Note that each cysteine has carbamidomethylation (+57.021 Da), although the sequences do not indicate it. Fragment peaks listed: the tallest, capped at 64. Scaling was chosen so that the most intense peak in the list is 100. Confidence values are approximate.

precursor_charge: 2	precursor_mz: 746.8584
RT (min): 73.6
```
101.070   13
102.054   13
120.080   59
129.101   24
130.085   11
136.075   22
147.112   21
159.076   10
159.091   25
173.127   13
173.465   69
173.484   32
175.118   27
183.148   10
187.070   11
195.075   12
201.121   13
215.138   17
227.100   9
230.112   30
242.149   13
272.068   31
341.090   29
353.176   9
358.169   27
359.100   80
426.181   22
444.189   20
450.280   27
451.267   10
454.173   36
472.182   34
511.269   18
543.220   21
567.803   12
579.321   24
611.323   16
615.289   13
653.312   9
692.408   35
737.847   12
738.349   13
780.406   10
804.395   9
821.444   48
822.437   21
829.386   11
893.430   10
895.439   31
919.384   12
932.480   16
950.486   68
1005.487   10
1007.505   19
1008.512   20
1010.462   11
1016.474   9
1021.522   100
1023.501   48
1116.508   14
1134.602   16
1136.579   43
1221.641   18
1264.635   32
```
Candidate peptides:
  CQ(-nh3)SLAEELEFRK, probability 0.90
Theoretical neutral mass: 1491.7028 Da
Precursor error: -0.4 ppm
Explained intensity: 54%
Bonds covered: 9 of 11
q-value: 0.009
Neutral mass: 1491.702 Da
Matched peaks: 147.112 -> y1+, 450.280 -> y3+, 579.321 -> y4+, 692.408 -> y5+, 821.444 -> y6+, 950.486 -> y7+, 1021.522 -> y8+, 511.269 -> y8++, 1134.602 -> y9+, 567.803 -> y9++, 1221.641 -> y10+, 611.323 -> y10++, 272.068 -> b2+, 359.100 -> b3+, 472.182 -> b4+, 543.220 -> b5+, 129.101 -> y1-H2O+, 130.085 -> y1-NH3+, 932.480 -> y7-H2O+, 341.090 -> b3-H2O+, 454.173 -> b4-H2O+, 444.189 -> a4+, 737.847 -> p-H2O++, 173.127 -> int. SL-CO, 201.121 -> int. SL, 102.054 -> imm E, 120.080 -> imm F, 738.349 -> p-H2O++ isotope

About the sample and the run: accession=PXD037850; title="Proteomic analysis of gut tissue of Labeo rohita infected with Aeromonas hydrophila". organism=Labeo rohita. The proteins underwent trypsin digestion. Instrument: Orbitrap Fusion, HCD.